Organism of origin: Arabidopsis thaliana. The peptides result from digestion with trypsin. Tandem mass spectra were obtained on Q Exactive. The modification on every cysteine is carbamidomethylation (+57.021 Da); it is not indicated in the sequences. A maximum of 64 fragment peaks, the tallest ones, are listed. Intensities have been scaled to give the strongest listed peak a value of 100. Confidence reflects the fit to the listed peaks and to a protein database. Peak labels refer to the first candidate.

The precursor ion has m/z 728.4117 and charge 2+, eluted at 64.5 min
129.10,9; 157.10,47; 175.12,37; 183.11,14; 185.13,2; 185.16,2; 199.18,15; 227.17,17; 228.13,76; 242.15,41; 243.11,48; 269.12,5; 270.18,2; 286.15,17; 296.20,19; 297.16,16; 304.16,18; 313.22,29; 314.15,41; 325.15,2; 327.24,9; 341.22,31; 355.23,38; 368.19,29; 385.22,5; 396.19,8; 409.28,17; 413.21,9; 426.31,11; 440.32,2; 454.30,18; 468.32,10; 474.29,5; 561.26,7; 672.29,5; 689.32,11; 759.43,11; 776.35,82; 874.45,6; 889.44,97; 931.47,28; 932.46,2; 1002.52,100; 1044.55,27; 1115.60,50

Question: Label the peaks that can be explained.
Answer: a2 = 129.10, b2 = 157.10, y1 = 175.12, internal AL = 185.13, internal LL-CO = 199.18, internal LL = 227.17, b3 = 228.13, internal GAL = 242.15, y2-H2O = 286.15, y2 = 304.16, a4 = 313.22, b4 = 341.22, internal GALL = 355.23, a5 = 426.31, b5 = 454.30, y4 = 561.26, y5-NH3 = 672.29, y5 = 689.32, y6 = 776.35, y7 = 889.44, y8 = 1002.52, y9 = 1115.60

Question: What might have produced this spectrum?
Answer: {"VGALLLLSQQEER": "near certain"}

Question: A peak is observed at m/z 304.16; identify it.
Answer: Peak m/z 304.16 -> y2: the last 2 residues (ER), charge 1+.

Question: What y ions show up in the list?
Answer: y1, y2, y4, y5, y6, y7, y8 and y9.